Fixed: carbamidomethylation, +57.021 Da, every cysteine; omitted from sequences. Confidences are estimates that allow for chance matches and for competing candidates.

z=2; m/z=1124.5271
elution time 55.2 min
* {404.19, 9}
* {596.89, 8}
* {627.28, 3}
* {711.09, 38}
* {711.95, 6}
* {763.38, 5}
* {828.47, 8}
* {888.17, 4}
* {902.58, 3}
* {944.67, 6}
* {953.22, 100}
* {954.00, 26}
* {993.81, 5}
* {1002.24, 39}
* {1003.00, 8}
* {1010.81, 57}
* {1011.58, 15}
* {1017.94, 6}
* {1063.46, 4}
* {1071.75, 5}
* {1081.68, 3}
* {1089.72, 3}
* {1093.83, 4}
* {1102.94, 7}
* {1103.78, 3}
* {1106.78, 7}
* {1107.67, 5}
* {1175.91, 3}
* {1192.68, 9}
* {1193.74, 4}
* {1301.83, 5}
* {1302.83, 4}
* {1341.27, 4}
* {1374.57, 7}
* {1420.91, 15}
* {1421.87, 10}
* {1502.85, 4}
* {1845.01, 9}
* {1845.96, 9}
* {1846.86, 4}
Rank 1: MPDLNAADVEAAMRMVEGTAR
Confidence: 0.90
Also possible: n/a
Modifications: none; Monoisotopic mass: 2247.0446 Da; Share of listed intensity explained: 68%; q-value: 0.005; From protein: Large ribosomal subunit protein uL11 (rplK, Q06796); Position in protein: 113-133; Protein's organism: Bacillus subtilis; Stretches of unproven order: M1-P2, L4-D8, V9-E10, A11-R14, M15-E17, G18-T19, A20-R21
Ions assigned: [(404.19, "y4"), (763.38, "y7"), (1192.68, "y11"), (596.89, "y11²⁺"), (1420.91, "y13"), (711.09, "y13²⁺"), (953.22, "y18²⁺"), (1010.81, "y19²⁺"), (828.47, "b8"), (1845.01, "b17"), (1002.24, "b19²⁺"), (902.58, "y8-NH3"), (1193.74, "y11 13C"), (1421.87, "y13 13C"), (1845.96, "b17 13C")]

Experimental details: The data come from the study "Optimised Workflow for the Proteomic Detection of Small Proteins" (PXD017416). Material from Bacillus subtilis subsp. subtilis str. 168 was analysed. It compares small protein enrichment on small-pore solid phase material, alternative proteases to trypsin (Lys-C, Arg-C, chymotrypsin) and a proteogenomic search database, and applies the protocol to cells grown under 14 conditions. The sample: strain: 168 trp+; material: cells (intracellular proteins); extract: Lys-C digest; method: LTQ Orbitrap Elite, CID. Digestion: trypsin. Method used for fragmentation: CID. Fragment m/z values are accurate only to about 0.5.